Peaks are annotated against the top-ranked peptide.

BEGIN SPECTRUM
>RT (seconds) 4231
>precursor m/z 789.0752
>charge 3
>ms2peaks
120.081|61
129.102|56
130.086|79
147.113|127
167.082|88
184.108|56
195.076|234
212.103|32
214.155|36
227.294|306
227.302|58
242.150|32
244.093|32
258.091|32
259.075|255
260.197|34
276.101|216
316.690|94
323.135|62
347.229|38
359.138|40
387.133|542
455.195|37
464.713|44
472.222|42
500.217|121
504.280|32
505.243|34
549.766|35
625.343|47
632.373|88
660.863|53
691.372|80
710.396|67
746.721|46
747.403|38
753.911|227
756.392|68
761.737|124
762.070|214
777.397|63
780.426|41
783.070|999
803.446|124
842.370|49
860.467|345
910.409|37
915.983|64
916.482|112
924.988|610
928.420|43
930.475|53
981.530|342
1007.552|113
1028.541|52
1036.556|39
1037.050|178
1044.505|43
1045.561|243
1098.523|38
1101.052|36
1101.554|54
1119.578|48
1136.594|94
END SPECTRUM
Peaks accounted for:
783.070	parent-H2O+++
924.988	y16++
387.133	b3-NH3+
981.530	y17++
259.075	b2-NH3+
1045.561	y18++
753.911	y13++
276.101	b2+
1037.050	y18-NH3++
147.113	y1+
803.446	y14++
500.217	b4-NH3+
1007.552	y8+
916.482	y16-NH3++
1136.594	y9+
316.690	y5++
632.373	y5+
130.086	y1-NH3+
710.396	y12++
915.983	y16-H2O++
120.081	Imm-F
129.102	y1-H2O+
1101.554	b19-H2O++ M+1
660.863	y11++
842.370	b7-NH3+
625.343	y10++
928.420	b8-H2O+
1044.505	b18-H2O++
1036.556	y18-H2O++
747.403	y6+
347.229	y3+
1098.523	b10-H2O+
214.155	int(QL-CO)
1101.052	b19-H2O++
260.197	y2+
242.150	int(QL)
258.091	b2-H2O+
244.093	int(EN)
504.280	y8++
212.103	b2-CH4SO+
Candidate sequences:
1. QM(ox)QLENVSVALEFLDRESIK, almost certain
PTMs: oxidation on M2
Error: +1.8 ppm
Bond coverage: 15 of 19

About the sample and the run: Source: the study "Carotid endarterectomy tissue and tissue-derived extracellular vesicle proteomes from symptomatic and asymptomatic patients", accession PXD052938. In terms of species, the sample is from Homo sapiens. Protease: trypsin. Recorded with HCD fragmentation (instrument: Orbitrap Exploris 480).